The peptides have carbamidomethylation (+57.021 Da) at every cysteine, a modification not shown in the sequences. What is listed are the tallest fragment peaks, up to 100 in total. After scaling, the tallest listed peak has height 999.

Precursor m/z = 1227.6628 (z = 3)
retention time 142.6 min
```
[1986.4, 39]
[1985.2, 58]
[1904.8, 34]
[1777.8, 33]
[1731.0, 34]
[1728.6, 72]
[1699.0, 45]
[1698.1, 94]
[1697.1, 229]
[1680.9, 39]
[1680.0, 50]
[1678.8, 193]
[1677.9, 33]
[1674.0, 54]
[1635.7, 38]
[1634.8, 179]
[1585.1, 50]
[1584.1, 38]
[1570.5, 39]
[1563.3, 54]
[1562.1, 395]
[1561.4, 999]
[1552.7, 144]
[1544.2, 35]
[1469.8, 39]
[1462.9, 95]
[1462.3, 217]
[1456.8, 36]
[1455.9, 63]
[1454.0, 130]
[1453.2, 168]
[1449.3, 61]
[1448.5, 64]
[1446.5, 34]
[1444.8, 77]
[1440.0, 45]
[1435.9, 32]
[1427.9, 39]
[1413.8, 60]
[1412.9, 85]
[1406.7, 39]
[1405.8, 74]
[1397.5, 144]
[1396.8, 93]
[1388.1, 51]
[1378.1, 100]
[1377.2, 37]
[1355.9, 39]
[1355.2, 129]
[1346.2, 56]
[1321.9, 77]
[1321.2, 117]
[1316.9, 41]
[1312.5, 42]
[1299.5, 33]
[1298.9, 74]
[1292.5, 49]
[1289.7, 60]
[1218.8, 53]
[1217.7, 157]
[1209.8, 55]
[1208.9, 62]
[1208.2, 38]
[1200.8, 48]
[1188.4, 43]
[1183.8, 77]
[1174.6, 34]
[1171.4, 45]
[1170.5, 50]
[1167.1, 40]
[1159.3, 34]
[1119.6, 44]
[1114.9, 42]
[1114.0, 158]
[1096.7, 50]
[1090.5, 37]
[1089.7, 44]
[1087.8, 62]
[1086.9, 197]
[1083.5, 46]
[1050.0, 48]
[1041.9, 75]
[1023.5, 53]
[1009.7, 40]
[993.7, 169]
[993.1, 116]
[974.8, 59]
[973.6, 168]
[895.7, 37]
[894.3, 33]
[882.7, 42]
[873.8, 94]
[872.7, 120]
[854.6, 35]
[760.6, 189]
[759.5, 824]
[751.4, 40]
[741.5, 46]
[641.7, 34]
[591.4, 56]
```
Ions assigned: 591.4: y6; 759.5: y8 +PA; 872.7: y9 +I; 973.6: y10 +T; 1086.9: y11 +L; 1217.7: y12 +M; 1316.9: y13 +V; 1674.0: y16 +NNE; 894.3: y17++ +L; 1985.2: y19 +PT; 993.1: y19++; 1114.0: y21++ +KI; 1170.5: y22++ +I; 1292.5: y24++ +DE; 1412.9: y27++ +ALG; 1448.5: y28++ +A; 1634.8: y31++ +FPQ; 1455.9: b14; 1584.1: b15 +K; 1697.1: b16 +I; 1355.2: b25++; 1462.3: b27++ +TI; 741.5: y8-H2O; 854.6: y9-H2O; 1200.8: y12-NH3; 760.6: y8 iso1; 974.8: y10 iso1; 1087.8: y11 iso1; 1218.8: y12 iso1; 1456.8: b14 iso1; 1698.1: b16 iso1
Sequence: LNVSFPQAALGDEIKIPTLNNEVMLTIPAGTQTGK (confident, 99%)
Modifications: none; Elemental formula: C163H270N42O52S; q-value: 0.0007; Measured neutral mass: 3679.967 Da; Residues whose order the peaks leave open: L1-S4, F5-Q7, A9-G11, D12-E13, P17-T18, N20-E22, P28-A29, G30-K35

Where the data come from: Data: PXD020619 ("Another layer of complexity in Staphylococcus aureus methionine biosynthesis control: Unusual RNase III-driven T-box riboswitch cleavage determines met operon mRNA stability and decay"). The sample material stems from Staphylococcus aureus subsp. aureus str. Newman. Sample details: strain: Newman; material: cells; medium: chemically defined medium without methionine; treatment: methionine addition after methionine deprivation; dose: 10 mM methionine; time: 60 min after methionine addition; method: Orbitrap Elite, label-free. Cleavage enzyme: trypsin. Frag. method: CID. Expect fragment mass errors of up to 0.5 m/z.